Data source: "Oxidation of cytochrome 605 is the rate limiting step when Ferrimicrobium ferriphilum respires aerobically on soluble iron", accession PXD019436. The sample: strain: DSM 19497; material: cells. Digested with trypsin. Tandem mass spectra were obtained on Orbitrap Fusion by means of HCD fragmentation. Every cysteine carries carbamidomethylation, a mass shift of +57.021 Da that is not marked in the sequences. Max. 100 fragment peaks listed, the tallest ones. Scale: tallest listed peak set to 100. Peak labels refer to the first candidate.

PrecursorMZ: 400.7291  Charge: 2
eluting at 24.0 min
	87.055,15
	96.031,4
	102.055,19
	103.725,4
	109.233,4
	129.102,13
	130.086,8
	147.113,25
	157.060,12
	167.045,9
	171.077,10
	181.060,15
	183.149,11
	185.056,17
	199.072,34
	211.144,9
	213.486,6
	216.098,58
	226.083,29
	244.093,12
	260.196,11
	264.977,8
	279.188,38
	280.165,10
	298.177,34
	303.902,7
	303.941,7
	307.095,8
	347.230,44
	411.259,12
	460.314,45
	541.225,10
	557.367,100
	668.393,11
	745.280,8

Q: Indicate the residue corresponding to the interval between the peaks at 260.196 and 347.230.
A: Difference 87.034, in line with serine (S) (residue mass 87.032).

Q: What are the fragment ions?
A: 147.11 y1 | 260.20 y2 | 347.23 y3 | 460.31 y4 | 557.37 y5 | 279.19 y5++ | 244.09 b2 | 129.10 y1-H2O | 130.09 y1-NH3 | 668.39 y6-H2O | 226.08 b2-H2O | 87.06 a1 | 216.10 a2 | 183.15 internal PL-CO | 211.14 internal PL | 280.17 internal PLS-H2O | 298.18 internal PLS | 411.26 internal PLSL | 102.06 imm(E)

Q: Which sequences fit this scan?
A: NEPLSLK [near certain, 99%]

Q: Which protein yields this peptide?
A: Bacterial extracellular solute-binding protein (FEAC_02050, A0A0D8FX36), residues 441 to 447.

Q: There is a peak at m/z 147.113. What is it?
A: m/z 147.113, ion y1, the last residue (K), charge 1+.

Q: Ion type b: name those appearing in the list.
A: b2.